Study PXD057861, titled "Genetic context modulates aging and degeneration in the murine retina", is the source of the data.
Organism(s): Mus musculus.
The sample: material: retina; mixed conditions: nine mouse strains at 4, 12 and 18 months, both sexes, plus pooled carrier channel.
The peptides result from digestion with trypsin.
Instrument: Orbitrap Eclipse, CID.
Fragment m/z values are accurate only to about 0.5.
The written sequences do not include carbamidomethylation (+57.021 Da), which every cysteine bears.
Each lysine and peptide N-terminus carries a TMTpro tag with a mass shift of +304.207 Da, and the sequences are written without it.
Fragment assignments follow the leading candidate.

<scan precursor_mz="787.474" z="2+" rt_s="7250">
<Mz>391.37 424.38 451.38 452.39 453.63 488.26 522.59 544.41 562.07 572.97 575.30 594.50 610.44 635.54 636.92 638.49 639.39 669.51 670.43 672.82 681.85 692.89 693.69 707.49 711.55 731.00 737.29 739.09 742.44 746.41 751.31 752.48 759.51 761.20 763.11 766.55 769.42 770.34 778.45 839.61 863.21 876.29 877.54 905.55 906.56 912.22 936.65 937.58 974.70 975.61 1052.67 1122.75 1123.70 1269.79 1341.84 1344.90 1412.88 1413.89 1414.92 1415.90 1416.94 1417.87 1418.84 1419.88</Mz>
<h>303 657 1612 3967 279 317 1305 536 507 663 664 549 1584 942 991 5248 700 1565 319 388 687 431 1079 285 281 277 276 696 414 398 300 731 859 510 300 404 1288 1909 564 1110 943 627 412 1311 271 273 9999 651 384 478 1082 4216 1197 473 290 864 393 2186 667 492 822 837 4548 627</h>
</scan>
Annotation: 424.38 -> a1; 451.38 -> y1; 452.39 -> b1; 522.59 -> y2; 562.07 -> y7 2+; 610.44 -> a2; 638.49 -> b2; 639.39 -> b2 iso1; 669.51 -> y3; 670.43 -> y3 iso1; 707.49 -> a3; 839.61 -> y5; 905.55 -> b5; 906.56 -> b5 iso1; 936.65 -> y6; 937.58 -> y6 iso1; 1052.67 -> b6; 1122.75 -> y7
Suggested sequence: FWPGLFAK
Certainty: very strong
Formula: C67[13C]14H118N12[15N]4O15
Calculated monoisotopic mass: 1572.9314 Da
Share of listed intensity explained: 52%
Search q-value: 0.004
Taxon: Mus musculus
Precursor neutral mass: 1572.933 Da